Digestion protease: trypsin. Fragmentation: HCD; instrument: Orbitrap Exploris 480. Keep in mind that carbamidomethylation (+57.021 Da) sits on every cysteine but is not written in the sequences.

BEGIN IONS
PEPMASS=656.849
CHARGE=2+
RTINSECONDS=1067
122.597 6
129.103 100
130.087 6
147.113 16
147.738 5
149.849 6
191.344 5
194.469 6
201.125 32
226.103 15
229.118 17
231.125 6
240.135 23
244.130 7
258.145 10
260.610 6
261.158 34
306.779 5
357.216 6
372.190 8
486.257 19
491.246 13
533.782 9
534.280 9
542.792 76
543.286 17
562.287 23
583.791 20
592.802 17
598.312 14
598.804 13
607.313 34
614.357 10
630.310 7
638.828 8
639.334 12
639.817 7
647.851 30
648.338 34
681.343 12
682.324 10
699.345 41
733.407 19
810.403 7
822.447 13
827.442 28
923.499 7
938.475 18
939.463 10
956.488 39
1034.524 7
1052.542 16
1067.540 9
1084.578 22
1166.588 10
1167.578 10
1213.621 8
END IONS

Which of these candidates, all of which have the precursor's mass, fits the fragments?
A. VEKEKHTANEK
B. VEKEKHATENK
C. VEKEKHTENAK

B, VEKEKHATENK. Compare the matched b and y ions: 16 for A, 20 for B and 16 for C.

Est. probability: 0.99
Annotated peaks: 147.113 is y1 +K; 261.158 is y2 +N; 491.246 is y4 +TE; 562.287 is y5 +A; 699.345 is y6 +H; 827.442 is y7 +K; 956.488 is y8 +E; 1084.578 is y9 +K; 542.792 is y9(2+); 1213.621 is y10 +E; 607.313 is y10(2+); 229.118 is b2 +VE; 357.216 is b3 +K; 486.257 is b4 +E; 614.357 is b5 +K; 822.447 is b7 +HA; 923.499 is b8 +T; 1052.542 is b9 +E; 1166.588 is b10 +N; 583.791 is b10(2+); 129.103 is y1-18; 130.087 is y1-17; 244.130 is y2-17; 372.190 is y3-18; 681.343 is y6-18; 682.324 is y6-17; 810.403 is y7-17; 938.475 is y8-18; 939.463 is y8-17; 1067.540 is y9-17; 533.782 is y9-18(2+); 534.280 is y9-17(2+); 598.312 is y10-18(2+); 598.804 is y10-17(2+); 733.407 is b6-18; 1034.524 is b9-18; 201.125 is a2; 647.851 is parent-18(2+); 648.338 is parent-17(2+); 240.135 is EK-18 internal; 258.145 is EK internal